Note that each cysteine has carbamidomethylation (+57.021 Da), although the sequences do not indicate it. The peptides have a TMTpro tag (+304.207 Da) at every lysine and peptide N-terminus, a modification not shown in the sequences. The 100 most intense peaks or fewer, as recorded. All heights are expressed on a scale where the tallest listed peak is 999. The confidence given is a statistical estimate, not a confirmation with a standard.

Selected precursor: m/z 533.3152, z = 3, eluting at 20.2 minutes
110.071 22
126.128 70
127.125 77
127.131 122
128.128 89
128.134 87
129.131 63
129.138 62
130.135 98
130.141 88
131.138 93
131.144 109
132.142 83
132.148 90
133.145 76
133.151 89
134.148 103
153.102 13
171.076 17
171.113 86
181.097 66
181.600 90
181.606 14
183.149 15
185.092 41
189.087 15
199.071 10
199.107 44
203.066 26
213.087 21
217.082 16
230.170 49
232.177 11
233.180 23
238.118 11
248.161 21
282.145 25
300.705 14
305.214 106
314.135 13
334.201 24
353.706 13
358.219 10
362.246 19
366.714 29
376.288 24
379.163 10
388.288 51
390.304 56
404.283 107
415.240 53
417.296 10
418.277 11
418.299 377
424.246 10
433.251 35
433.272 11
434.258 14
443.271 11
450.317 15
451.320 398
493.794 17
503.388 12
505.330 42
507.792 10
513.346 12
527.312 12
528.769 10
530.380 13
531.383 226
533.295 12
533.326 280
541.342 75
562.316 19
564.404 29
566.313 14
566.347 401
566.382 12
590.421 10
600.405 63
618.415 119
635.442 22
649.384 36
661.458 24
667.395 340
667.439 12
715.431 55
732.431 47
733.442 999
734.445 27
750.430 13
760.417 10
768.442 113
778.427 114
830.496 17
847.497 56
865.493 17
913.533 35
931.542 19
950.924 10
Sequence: LISDPTTDK
Certainty: 0.99
Other contenders: none close
Matched intensity: 77%
Bonds covered: 8 of 8
Protein match: Insulin-degrading enzyme (Ide, Q9JHR7)
Residues: 77-85
Organism: Mus musculus
Specificity: one end was not made by the enzyme
What each peak is:
* 451.320 = y1 +K
* 566.347 = y2 +D
* 667.395 = y3 +T
* 334.201 = y3^2
* 768.442 = y4 +T
* 865.493 = y5 +P
* 433.251 = y5^2
* 418.299 = b1 +L
* 531.383 = b2 +I
* 618.415 = b3 +S
* 733.442 = b4 +D
* 830.496 = b5 +P
* 931.542 = b6 +T
* 649.384 = y3-H2O
* 750.430 = y4-H2O
* 424.246 = y5-H2O^2
* 600.405 = b3-H2O
* 715.431 = b4-H2O
* 913.533 = b6-H2O
* 390.304 = a1
* 503.388 = a2
* 590.421 = a3
* 527.312 = precursor-H2O^3
* 171.113 = int. PT-CO
* 181.097 = int. PT-H2O
* 185.092 = int. DP-CO
* 189.087 = int. TD-CO
* 199.071 = int. TD-H2O
* 199.107 = int. PT
* 203.066 = int. SD
* 213.087 = int. DP
* 217.082 = int. TD
* 314.135 = int. DPT
* 305.214 = tag ion
* 126.128 = reporter ion
* 127.125 = reporter ion
* 127.131 = reporter ion
* 128.128 = reporter ion
* 128.134 = reporter ion
* 129.131 = reporter ion
* 129.138 = reporter ion
* 130.135 = reporter ion
* 130.141 = reporter ion
* 131.138 = reporter ion
* 131.144 = reporter ion
* 132.142 = reporter ion
* 132.148 = reporter ion
* 133.145 = reporter ion
* 133.151 = reporter ion
* 134.148 = reporter ion
* 734.445 = b4 isotope

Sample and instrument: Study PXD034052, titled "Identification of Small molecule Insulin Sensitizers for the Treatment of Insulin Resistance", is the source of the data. Sample organism: Mus musculus. Conditions of this sample: multiplex: pooled TMTpro-16plex channels of mixed experimental conditions. Protein cleavage by trypsin. Instrument: Orbitrap Eclipse, HCD.